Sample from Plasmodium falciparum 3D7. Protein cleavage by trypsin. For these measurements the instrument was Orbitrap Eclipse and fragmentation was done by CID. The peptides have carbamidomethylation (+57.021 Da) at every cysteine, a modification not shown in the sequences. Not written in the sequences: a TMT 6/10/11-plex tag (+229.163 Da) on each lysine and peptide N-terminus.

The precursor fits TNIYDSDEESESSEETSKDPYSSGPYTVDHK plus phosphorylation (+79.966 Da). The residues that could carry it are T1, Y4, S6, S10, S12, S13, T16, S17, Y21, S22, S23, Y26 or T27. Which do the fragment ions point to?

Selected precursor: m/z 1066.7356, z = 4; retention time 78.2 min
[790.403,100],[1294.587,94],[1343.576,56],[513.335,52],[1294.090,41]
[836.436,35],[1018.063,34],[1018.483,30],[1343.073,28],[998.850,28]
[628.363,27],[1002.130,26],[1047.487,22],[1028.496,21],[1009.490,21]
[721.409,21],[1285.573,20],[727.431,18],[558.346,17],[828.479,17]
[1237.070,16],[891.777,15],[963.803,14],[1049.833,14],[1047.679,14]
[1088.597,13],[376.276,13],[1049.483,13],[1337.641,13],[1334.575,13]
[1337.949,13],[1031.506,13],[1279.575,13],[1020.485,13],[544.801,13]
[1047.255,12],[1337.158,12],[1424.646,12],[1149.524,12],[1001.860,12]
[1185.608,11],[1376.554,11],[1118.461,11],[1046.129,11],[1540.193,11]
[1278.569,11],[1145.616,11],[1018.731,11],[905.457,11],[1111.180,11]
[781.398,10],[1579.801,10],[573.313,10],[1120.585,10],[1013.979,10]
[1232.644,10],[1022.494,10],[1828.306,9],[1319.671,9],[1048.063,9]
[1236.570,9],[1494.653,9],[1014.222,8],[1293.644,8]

The assignment to S6 agrees with b(4) at 721.409 and b(5) at 836.436, while the assignment to Y4 does not. There is a fit between b(7) at 1118.461 and b(9) at 1376.554 and S6, and none between b(7) at 1118.461 and b(9) at 1376.554 and S10. Looking at b(3) at 558.346, b(4) at 721.409 and b(5) at 836.436, the match is with S6, not with T1. Assigned site S6: TNIYDS[+79.9663]DEESESSEETSKDPYSSGPYTVDHK.

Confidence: 99%
Fragment assignments: {"376.276": "y(1)", "513.335": "y(2)", "544.801": "y(7) 2+", "558.346": "b(3)", "573.313": "y(8) 2+", "628.363": "y(3)", "721.409": "b(4)", "727.431": "y(4)", "781.398": "y(12)-H2O 2+", "790.403": "y(12) 2+", "828.479": "y(5)", "836.436": "b(5)", "905.457": "b(6)-H3PO4", "1020.485": "b(7)-H3PO4", "1088.597": "y(7)", "1118.461": "b(7)", "1120.585": "y(16) 2+", "1145.616": "y(8)", "1149.524": "b(8)-H3PO4", "1232.644": "y(9)", "1236.570": "b(18)-H3PO4 2+", "1237.070": "b(18)-H3PO4 2+ M+1", "1278.569": "b(9)-H3PO4", "1279.575": "b(9)-H3PO4 M+1", "1294.090": "b(19)-H3PO4 2+", "1294.587": "b(19)-H3PO4 2+ M+1", "1319.671": "y(10)", "1343.073": "b(19) 2+", "1343.576": "b(19) 2+ M+1", "1376.554": "b(9)", "1494.653": "b(11)-H3PO4", "1579.801": "y(12)"}